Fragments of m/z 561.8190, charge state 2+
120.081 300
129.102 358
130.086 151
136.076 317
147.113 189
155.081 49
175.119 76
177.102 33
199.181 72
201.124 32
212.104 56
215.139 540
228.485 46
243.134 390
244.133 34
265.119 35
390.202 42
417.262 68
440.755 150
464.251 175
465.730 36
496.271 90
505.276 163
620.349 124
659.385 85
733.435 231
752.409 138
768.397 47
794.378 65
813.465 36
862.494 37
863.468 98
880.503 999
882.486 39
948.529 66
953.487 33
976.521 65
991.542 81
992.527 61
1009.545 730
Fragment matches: {"imm. F": 120.08, "y(1)-H2O": 129.10, "y(1)-NH3": 130.09, "imm. Y": 136.08, "y(1)": 147.11, "int PG": 155.08, "a(2)": 215.14, "b(2)": 243.13, "b(3)": 390.20, "int FLR": 417.26, "y(7)^2": 440.76, "y(4)": 464.25, "y(8)-H2O^2": 496.27, "y(8)^2": 505.28, "y(5)": 620.35, "b(5)": 659.39, "y(6)": 733.44, "b(7)": 813.47, "y(7)-NH3": 863.47, "y(7)": 880.50, "a(8)": 948.53, "b(8)": 976.52, "y(8)-H2O": 991.54, "y(8)-NH3": 992.53, "y(8)": 1009.55}
Ranked matches:
#1 IEFLRPGYK	very strong
Mods: none | Mass error: +0.1 ppm | Bonds covered: 7 of 8 | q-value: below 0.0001 | Source protein: Small subunit processome component 20 homolog (UTP20, O75691) | Organism: Homo sapiens | Measured neutral mass: 1121.623 Da

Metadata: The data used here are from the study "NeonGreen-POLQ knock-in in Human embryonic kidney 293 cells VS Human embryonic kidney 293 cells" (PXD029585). Biological source: Homo sapiens. The sample: strain: HEK-293T; material: nuclear extract; extract: mNeonGreen-Trap immunoprecipitation. Proteolysis: trypsin. Precursors were fragmented using HCD; instrument: Orbitrap Exploris 480.